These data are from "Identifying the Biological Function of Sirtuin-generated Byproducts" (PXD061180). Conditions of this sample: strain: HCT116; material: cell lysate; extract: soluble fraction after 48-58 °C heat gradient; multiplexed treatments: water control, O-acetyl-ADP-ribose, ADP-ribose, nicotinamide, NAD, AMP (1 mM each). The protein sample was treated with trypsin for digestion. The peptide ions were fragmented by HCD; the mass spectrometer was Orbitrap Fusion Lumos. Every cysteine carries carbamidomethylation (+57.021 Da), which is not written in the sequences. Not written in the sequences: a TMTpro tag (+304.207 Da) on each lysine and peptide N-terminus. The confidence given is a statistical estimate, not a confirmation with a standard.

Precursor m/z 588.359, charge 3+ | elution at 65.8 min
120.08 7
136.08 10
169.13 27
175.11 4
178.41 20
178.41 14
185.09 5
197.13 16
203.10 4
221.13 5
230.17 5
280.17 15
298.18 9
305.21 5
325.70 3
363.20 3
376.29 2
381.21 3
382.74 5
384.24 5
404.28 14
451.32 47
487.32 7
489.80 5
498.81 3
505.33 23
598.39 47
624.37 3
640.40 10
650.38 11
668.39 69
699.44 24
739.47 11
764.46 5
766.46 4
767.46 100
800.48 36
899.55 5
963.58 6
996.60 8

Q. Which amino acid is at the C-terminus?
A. That is lysine (K).

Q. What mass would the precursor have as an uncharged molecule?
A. Multiplying (m/z − 1.00728) by 3 gives a neutral mass of 1762.055 Da.

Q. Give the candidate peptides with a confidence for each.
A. VTYVPVTTFK - firm, 99%

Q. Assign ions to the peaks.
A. 120.08 (immonium F) | 136.08 (immonium Y) | 169.13 (internal-VP-CO) | 175.11 (internal-TT-CO) | 185.09 (internal-TT-H2O) | 197.13 (internal-VP) | 203.10 (internal-TT) | 280.17 (internal-PVT-H2O) | 298.18 (internal-PVT) | 305.21 (tag ion) | 376.29 (a1) | 404.28 (b1) | 451.32 (y1) | 487.32 (b2-H2O) | 489.80 (y6-H2O 2+) | 498.81 (y6 2+) | 505.33 (b2) | 598.39 (y2) | 640.40 (a3) | 650.38 (b3-H2O) | 668.39 (b3) | 699.44 (y3) | 739.47 (a4) | 767.46 (b4) | 800.48 (y4) | 899.55 (y5) | 963.58 (b6) | 996.60 (y6)

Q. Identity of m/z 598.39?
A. m/z 598.39 is due to y2, that is, the last 2 residues (FK), charge 1+.

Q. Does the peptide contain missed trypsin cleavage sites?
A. There are none.

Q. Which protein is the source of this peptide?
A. Large ribosomal subunit protein eL31 (RPL31, P62899), residues 106 to 115.